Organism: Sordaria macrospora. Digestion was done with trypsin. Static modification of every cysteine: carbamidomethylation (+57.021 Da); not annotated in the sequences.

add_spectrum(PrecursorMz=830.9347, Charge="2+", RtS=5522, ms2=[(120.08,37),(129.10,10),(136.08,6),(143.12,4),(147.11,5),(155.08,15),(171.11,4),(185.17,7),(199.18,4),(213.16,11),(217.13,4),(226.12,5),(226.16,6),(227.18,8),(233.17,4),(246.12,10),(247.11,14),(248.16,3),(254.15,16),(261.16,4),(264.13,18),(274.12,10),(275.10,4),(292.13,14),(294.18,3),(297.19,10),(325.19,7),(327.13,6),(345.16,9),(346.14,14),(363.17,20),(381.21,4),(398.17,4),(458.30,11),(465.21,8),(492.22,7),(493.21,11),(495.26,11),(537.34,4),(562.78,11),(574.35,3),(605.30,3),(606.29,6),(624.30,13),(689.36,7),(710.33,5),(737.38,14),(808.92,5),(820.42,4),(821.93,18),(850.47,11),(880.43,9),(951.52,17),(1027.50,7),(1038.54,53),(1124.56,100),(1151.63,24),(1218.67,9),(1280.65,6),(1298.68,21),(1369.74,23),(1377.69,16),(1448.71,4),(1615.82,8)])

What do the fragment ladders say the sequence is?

The precursor ion (m/z 830.9347, charge 2+) has a neutral mass of 1659.855 Da.

y series read C-terminus first; origin at water plus a proton (19.018):
y1 147.11: +128.09 = K
y2 294.18: +147.07 = F
y3 381.21: +87.03 = S
y4 495.26: +114.05 = N
y5 624.30: +129.04 = E
y6 737.38: +113.08 = L/I
y7 850.47: +113.09 = L/I
y8 951.52: +101.05 = T
y9 1038.54: +87.02 = S
y10 1151.63: +113.09 = L/I
y11 1298.68: +147.05 = F
From the last y ion up to MH+: 362.18 = a stretch of undetermined residues

Reading from the N-terminal end, the b series starts at a proton (1.007):
b2 292.13: +291.12 = a mass that would fit Q + Y
b3 363.17: +71.04 = A
b 1280.65: +917.48 = a stretch of undetermined residues
Remainder from the last b ion to MH+ minus water: 362.20 = a stretch of undetermined residues

Combined: [gap 291.12]AFLSTLLENSFK. These steps give only the mass of each gap. Any L could be I.

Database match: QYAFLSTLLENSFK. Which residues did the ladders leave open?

291.12: QY, 291.122 by calculation
Calculated mass 1659.851 Da; observed 1659.855 Da.

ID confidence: near certain, 99%
What each peak is: 120.08 Imm-F | 129.10 y(1)-H2O | 136.08 Imm-Y | 147.11 y(1) | 199.18 internal LL-CO | 227.18 internal LL | 233.17 internal FL-CO | 261.16 internal FL | 264.13 a(2) | 274.12 b(2)-H2O | 275.10 b(2)-NH3 | 292.13 b(2) | 294.18 y(2) | 345.16 b(3)-H2O | 346.14 b(3)-NH3 | 363.17 b(3) | 381.21 y(3) | 492.22 b(4)-H2O | 493.21 b(4)-NH3 | 495.26 y(4) | 605.30 b(5)-H2O | 606.29 b(5)-NH3 | 624.30 y(5) | 737.38 y(6) | 821.93 p-H2O++ | 850.47 y(7) | 951.52 y(8) | 1038.54 y(9) | 1151.63 y(10) | 1280.65 b(11) | 1298.68 y(11) | 1369.74 y(12)